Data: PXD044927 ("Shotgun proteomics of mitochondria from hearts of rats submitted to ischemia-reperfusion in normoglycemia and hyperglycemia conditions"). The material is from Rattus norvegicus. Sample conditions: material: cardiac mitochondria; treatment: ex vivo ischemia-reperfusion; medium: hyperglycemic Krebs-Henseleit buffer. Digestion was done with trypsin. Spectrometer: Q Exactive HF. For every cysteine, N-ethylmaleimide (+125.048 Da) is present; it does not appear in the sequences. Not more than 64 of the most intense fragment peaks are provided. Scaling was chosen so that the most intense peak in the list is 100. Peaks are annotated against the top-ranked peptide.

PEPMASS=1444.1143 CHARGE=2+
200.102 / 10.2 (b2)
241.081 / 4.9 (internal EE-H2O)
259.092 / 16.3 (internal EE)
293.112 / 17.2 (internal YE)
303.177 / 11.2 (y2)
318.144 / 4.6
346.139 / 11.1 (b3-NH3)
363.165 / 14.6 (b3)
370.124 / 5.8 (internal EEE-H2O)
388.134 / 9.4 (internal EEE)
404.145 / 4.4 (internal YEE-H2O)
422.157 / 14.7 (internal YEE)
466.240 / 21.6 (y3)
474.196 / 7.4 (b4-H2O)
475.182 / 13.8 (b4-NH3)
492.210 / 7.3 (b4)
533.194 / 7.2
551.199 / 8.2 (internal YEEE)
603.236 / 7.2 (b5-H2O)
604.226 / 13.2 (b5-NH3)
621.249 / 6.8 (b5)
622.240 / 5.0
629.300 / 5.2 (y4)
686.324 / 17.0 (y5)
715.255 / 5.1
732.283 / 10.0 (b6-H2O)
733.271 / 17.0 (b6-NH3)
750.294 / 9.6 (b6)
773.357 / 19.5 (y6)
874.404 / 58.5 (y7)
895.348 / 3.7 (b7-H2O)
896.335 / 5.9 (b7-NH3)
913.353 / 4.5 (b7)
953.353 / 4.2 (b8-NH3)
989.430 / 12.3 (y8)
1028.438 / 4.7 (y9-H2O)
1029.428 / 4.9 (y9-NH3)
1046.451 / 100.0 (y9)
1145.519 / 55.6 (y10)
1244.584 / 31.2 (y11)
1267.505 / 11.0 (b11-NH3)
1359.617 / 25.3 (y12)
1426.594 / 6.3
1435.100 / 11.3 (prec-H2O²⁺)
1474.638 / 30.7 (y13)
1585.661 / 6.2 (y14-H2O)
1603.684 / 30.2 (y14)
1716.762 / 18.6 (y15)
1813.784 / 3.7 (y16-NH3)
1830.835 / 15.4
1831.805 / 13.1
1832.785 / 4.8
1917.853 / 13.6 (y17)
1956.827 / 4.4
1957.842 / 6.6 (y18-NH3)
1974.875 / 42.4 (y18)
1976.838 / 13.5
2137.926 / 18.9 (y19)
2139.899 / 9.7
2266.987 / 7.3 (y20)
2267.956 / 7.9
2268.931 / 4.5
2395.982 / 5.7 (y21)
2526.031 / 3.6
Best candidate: QAYEEEYGSNLEDDVVGDTSGYYQR (0.99)
Modified residues: none | Molecular formula: C123H175N31O50 | Calculated mass: 2886.2104 Da | Precursor error: +1.3 ppm | Share of listed intensity explained: 88% | Backbone bonds with an ion: 21 of 24 | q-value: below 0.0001 | Protein: Annexin A5 (Anxa5, P14668) | Residues: 125-149 | Species: Rattus norvegicus | Neutral mass: 2886.214 Da | Order not fixed by the main ion series: Q1-A2, S9-N10, Q24-R25